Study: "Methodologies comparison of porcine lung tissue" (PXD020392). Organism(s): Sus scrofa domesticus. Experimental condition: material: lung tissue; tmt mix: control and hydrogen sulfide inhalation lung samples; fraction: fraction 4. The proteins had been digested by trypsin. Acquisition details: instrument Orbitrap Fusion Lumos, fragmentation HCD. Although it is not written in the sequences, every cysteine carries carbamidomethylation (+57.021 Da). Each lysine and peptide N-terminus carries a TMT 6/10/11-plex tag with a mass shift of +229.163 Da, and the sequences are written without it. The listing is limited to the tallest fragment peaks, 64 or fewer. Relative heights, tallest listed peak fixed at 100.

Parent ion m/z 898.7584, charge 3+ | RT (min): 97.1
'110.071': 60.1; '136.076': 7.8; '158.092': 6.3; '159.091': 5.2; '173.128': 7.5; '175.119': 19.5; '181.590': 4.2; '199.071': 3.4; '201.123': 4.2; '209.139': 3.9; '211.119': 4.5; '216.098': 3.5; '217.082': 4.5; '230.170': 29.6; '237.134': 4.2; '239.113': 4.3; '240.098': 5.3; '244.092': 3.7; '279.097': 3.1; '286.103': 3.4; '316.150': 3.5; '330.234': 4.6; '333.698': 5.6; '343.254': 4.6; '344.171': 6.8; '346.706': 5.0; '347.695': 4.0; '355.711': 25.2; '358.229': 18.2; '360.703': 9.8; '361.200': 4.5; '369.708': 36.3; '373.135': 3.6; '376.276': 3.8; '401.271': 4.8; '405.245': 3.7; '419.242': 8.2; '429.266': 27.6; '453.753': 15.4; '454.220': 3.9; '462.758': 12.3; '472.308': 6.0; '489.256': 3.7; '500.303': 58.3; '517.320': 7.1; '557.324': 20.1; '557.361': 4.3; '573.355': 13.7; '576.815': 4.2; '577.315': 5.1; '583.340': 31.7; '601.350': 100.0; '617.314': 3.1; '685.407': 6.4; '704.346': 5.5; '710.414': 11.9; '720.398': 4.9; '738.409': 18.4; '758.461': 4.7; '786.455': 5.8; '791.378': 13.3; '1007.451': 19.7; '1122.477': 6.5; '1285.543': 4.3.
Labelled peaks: 175.119 is y(1), 361.200 is y(2), 489.256 is y(3), 617.314 is y(4), 704.346 is y(5), 791.378 is y(6), 1007.451 is y(8), 1122.477 is y(9), 1285.543 is y(10), 358.229 is b(1), 429.266 is b(2), 500.303 is b(3), 601.350 is b(4), 738.409 is b(5), 369.708 is b(5)++, 419.242 is b(6)++, 462.758 is b(7)++, 576.815 is b(9)++, 158.092 is y(1)-NH3, 344.171 is y(2)-NH3, 583.340 is b(4)-H2O, 720.398 is b(5)-H2O, 360.703 is b(5)-H2O++, 453.753 is b(7)-H2O++, 330.234 is a(1), 401.271 is a(2), 472.308 is a(3), 573.355 is a(4), 710.414 is a(5), 173.128 is internal SL-CO, 199.071 is internal SE-H2O, 201.123 is internal SL, 209.139 is internal HV-CO, 211.119 is internal TH-CO, 216.098 is internal SQ, 217.082 is internal SE, 237.134 is internal HV, 239.113 is internal TH, 244.092 is internal DQ, 279.097 is internal YD, 316.150 is internal SLD, 373.135 is internal DQE, 110.071 is imm(H), 136.076 is imm(Y), 159.091 is imm(W), 230.170 is whole tag, 577.315 is b(9)++ 13C
Putative peptide: QAATHVSLDQEYDSESSQQWR, probability 99%
Molecular formula: C111[13C]4H173N32[15N]O42 | Theoretical neutral mass: 2693.2520 Da | Share of listed intensity explained: 85% | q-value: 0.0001 | Measured neutral mass: 2693.253 Da | Order not fixed by the main ion series: L8-D9, Q10-E11, S14-E15